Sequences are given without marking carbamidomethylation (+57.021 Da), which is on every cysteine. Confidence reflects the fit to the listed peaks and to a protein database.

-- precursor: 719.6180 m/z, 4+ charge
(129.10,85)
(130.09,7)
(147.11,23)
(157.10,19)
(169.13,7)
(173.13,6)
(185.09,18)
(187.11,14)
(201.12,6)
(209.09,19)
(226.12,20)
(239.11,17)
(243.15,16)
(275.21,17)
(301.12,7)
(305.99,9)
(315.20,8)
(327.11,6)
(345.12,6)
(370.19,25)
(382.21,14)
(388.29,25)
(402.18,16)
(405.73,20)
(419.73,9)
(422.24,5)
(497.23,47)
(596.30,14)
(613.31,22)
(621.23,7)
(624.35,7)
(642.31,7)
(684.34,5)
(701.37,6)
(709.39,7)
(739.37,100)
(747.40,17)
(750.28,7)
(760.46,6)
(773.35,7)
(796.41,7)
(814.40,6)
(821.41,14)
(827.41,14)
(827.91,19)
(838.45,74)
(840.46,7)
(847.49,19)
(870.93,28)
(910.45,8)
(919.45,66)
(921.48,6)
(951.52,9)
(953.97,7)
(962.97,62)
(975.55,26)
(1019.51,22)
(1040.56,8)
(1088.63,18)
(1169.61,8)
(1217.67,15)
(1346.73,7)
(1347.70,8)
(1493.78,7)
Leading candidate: NKPVGQDVISPSCFEEIQSKEDLKK
Probability correct: 0.99
Mods: only the fixed ones; Chemical formula: C124H203N33O43S; Intensity explained: 84%; Bonds covered: 18 of 24; Taxon: Clostridioides difficile; Observed mass: 2874.443 Da; Order taken from the database: N1-K2, P3-Q6, K20-D22
Annotation: 129.10 y1-H2O+; 130.09 y1-NH3+; 147.11 y1+; 157.10 int VG; 173.13 int IS-CO; 185.09 int SP; 201.12 int IS; 226.12 b2-NH3+; 243.15 b2+; 275.21 y2+; 301.12 int GQD; 327.11 int PSC-H2O; 345.12 int PSC; 370.19 b7++; 382.21 int PVGQ; 388.29 y3+; 419.73 b8++; 422.24 b4-NH3+; 497.23 int PVGQD; 596.30 int PVGQDV; 613.31 y15+++; 621.23 int PSCFE; 624.35 b6+; 642.31 y16+++; 739.37 b7+; 747.40 y12++; 750.28 int PSCFEE; 760.46 y6+; 821.41 b8-NH3+; 827.41 y13++; 827.91 y13++ M+1; 838.45 b8+; 847.49 y7+; 870.93 y14++; 910.45 b24+++; 919.45 y15++; 951.52 b9+; 953.97 y16-H2O++; 962.97 y16++; 975.55 y8+; 1019.51 y17++; 1088.63 y9+; 1217.67 y10+; 1346.73 y11+; 1493.78 y12+

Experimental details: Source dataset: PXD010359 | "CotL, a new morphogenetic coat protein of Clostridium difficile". The sample derives from Clostridioides difficile 630. Sample details: strain: 630; material: spores; extract: total spore proteins, urea 8 M. Proteolysis was carried out with trypsin. Fragmentation by HCD; spectra measured on Q Exactive HF.